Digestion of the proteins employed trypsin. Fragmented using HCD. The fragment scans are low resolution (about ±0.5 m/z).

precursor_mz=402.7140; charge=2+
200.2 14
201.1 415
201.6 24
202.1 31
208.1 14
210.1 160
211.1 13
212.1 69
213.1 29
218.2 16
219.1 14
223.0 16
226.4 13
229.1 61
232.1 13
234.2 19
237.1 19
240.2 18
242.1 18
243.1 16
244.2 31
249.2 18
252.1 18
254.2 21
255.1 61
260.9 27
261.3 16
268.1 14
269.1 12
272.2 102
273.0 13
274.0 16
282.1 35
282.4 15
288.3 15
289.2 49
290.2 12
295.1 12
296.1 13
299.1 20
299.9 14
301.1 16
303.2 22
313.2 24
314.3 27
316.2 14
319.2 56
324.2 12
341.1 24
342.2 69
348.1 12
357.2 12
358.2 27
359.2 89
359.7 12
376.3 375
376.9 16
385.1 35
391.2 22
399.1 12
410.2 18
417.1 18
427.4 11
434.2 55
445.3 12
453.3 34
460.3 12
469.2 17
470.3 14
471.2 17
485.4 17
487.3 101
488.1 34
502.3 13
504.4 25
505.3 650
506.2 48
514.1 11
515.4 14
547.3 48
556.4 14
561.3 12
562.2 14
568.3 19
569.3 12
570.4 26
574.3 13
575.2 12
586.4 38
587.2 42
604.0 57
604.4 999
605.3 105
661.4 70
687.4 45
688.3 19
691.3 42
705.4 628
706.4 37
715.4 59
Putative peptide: VTVESNR
Match confidence: high
PTMs: none | Chemical formula: C32H57N11O13 | Monoisotopic mass: 803.4137 Da | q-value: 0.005 | Precursor neutral mass: 803.413 Da | Stretches of unproven order: N6-R7
Annotated peaks: 201.1 -> b2 | 272.2 -> a3 or y2-17 | 289.2 -> y2 | 358.2 -> y3-18 | 359.2 -> y3-17 | 376.3 -> y3 | 487.3 -> y4-18 | 488.1 -> y4-18 isotope | 505.3 -> y4 | 506.2 -> y4 isotope | 586.4 -> y5-18 | 604.4 -> y5 | 605.3 -> y5 isotope | 687.4 -> y6-18 | 688.3 -> y6-18 isotope | 705.4 -> y6 | 706.4 -> y6 isotope